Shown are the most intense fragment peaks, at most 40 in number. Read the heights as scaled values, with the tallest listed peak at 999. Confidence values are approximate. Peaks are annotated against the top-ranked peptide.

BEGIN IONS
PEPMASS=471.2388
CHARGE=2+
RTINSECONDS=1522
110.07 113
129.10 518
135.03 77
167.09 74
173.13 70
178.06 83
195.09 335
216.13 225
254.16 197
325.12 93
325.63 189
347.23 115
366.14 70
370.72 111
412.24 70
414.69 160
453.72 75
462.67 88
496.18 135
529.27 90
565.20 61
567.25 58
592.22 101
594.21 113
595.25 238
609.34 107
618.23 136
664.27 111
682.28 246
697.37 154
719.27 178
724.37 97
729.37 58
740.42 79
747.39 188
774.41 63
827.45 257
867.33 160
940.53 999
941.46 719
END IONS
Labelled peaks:
mz,ion
347.23,y3 +SKI
747.39,y7
195.09,b2 +GH
496.18,b5 +DDA
595.25,b6 +V
682.28,b7 +S
729.37,y7-H2O
664.27,b7-H2O
167.09,a2
567.25,a6
941.46,precursor
110.07,imm(H)
Putative peptide: GHDDAVSKI
Reliability: 99%
Alternative assignments: none found
Mods: none
Chemical formula: C39H64N12O15
Theoretical neutral mass: 940.4614 Da
Mass error: +1.7 ppm
Intensity explained: 34%
Protein match: Protein FAN (NSMAF, Q92636)
Protein positions: 712-720
Taxon: Homo sapiens
Precursor neutral mass: 940.463 Da
Order not fixed by the main ion series: G1-H2, D3-A5, K8-I9

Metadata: The sample material stems from Homo sapiens. Experimental condition: material: primary tumor tissue (colon); clinical group: colorectal adenocarcinoma; extract: HLA class I peptides (W6/32 immunoprecipitation). These are peptides measured without any protease digest. Data were collected on Orbitrap Ascend.